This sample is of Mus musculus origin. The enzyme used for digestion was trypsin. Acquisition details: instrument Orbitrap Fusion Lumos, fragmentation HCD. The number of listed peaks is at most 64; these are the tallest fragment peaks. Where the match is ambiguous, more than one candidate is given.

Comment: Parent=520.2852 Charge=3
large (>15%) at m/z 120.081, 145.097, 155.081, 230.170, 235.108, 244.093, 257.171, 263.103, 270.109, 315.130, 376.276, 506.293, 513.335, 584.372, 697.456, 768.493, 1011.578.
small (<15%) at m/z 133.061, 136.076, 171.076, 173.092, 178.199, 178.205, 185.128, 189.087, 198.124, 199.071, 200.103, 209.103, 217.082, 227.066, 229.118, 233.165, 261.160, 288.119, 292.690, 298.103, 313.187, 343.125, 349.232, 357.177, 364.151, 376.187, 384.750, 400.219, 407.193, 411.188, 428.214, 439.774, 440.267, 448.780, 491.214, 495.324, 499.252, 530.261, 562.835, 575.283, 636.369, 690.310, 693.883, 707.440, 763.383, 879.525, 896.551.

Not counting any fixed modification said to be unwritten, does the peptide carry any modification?
Yes, the peptide carries a TMT 6/10/11-plex tag on K12.

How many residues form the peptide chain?
A total of 12 residues.

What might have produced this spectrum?
ATDFIDQALAHK[TMT6plex]
Probability correct: 0.99

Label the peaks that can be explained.
376.276 = y1 | 513.335 = y2 | 257.171 = y2^2 | 584.372 = y3 | 292.690 = y3^2 | 697.456 = y4 | 349.232 = y4^2 | 768.493 = y5 | 384.750 = y5^2 | 896.551 = y6 | 448.780 = y6^2 | 1011.578 = y7 | 506.293 = y7^2 | 562.835 = y8^2 | 636.369 = y9^2 | 693.883 = y10^2 | 173.092 = b2 | 288.119 = b3 | 495.324 = y2-H2O | 879.525 = y6-NH3 | 440.267 = y6-NH3^2 | 155.081 = b2-H2O | 270.109 = b3-H2O | 530.261 = b5-H2O | 145.097 = a2 | 185.128 = internal AL | 189.087 = internal TD-CO | 199.071 = internal TD-H2O | 200.103 = internal QA | 209.103 = internal AH | 217.082 = internal TD | 229.118 = internal ID | 233.165 = internal FI-CO | 235.108 = internal DF-CO | 244.093 = internal DQ | 261.160 = internal FI | 263.103 = internal DF | 313.187 = internal QAL | 315.130 = internal DQA | 357.177 = internal IDQ | 364.151 = internal TDF | 376.187 = internal DFI | 428.214 = internal IDQA | 491.214 = internal DFID | 120.081 = imm(F) | 230.170 = cleaved tag